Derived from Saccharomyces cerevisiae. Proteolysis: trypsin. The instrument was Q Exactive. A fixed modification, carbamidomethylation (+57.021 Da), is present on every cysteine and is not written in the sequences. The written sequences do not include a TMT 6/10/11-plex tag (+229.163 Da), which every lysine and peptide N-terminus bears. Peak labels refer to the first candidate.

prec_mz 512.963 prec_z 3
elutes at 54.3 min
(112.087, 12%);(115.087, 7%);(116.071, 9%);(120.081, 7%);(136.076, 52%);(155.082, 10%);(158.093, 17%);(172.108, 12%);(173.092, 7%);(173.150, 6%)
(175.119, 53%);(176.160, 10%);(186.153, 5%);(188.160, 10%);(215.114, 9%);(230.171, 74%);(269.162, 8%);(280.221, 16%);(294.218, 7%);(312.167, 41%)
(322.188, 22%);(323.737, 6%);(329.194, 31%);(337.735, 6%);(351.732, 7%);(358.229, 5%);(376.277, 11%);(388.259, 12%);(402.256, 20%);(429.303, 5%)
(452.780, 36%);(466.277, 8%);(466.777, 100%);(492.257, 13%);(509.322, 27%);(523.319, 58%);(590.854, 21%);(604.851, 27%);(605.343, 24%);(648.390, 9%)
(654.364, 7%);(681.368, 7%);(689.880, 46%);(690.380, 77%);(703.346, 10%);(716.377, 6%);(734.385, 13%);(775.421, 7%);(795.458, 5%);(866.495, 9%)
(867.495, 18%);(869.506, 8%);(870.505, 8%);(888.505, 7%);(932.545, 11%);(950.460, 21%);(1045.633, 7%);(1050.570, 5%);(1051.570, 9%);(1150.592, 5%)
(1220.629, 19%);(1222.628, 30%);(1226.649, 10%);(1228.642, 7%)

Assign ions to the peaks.
112.087 (immonium R-17), 136.076 (immonium Y), 155.082 (internal PG), 158.093 (y1-17), 175.119 (y1), 215.114 (y2-17), 230.171 (whole tag), 294.218 (b1(2+)), 312.167 (y3-17), 329.194 (y3), 337.735 (b2(2+)), 402.256 (b3(2+)), 466.777 (b4(2+)), 492.257 (y4), 523.319 (b5(2+)), 604.851 (b6(2+)), 605.343 (y5), 716.377 (y6-18), 734.385 (y6), 932.545 (b4), 950.460 (y8), 1045.633 (b5)

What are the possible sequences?
- KSEELYPGR (secure, 99%)

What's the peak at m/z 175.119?
The m/z 175.119 peak is y1, meaning the last residue (R), charge 1+.

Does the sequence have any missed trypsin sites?
The count is 1, after K1.

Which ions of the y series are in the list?
y1, y3, y4, y5, y6 and y8.